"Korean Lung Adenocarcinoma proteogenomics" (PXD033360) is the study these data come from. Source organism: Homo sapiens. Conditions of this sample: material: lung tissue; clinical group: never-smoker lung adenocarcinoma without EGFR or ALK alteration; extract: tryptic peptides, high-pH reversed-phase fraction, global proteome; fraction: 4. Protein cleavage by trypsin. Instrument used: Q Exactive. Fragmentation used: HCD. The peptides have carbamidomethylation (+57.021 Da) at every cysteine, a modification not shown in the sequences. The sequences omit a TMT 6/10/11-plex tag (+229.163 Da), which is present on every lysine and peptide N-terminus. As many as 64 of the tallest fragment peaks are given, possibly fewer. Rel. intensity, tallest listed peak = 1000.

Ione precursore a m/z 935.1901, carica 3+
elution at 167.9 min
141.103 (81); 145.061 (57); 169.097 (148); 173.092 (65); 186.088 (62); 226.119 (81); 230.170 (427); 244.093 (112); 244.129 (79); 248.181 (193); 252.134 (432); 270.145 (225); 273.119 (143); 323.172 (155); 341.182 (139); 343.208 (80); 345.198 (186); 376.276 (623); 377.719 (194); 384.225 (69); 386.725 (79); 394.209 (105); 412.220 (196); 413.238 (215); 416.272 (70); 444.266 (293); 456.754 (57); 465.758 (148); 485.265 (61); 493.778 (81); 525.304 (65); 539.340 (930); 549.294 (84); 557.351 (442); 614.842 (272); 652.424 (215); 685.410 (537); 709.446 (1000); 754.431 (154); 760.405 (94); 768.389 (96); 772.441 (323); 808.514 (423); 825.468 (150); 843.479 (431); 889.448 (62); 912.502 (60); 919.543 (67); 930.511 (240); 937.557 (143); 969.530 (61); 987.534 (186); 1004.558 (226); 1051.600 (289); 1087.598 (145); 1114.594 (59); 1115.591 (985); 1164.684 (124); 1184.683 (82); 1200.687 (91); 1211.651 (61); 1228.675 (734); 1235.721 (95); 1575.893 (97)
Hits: {"DVLQSASGQLPATAALNEVGIYK": "almost certain"}
Calculated monoisotopic mass: 2802.5533 Da | Precursor mass error: -1.7 ppm | Share of listed intensity explained: 83% | Cleavages seen: 19 of 22 | From protein: RAD50-interacting protein 1 (RINT1, Q6NUQ1) | Position in protein: 749-771 | Precursor neutral mass: 2802.548 Da
What each peak is:
141.103	internal PA-CO
145.061	internal SG
169.097	internal PA
173.092	internal AT
186.088	internal GQ
226.119	internal ATA-H2O
230.170	tag ion
244.093	internal NE
244.129	internal ATA
252.134	internal PAT-H2O
270.145	internal PAT
273.119	internal SGQ
341.182	internal PATA
345.198	b1
376.276	y1
412.220	internal PATAA
416.272	a2
444.266	b2
525.304	internal PATAAL
539.340	y2
557.351	b3
652.424	y3
685.410	b4
709.446	y4
754.431	b5-H2O
772.441	b5
808.514	y5
825.468	b6-H2O
843.479	b6
912.502	b7-H2O
919.543	y6-H2O
930.511	b7
937.557	y6
969.530	b8-H2O
987.534	b8
1051.600	y7
1087.598	a9
1115.591	b9
1164.684	y8
1200.687	a10
1211.651	b10-NH3
1228.675	b10
1235.721	y9
1575.893	y13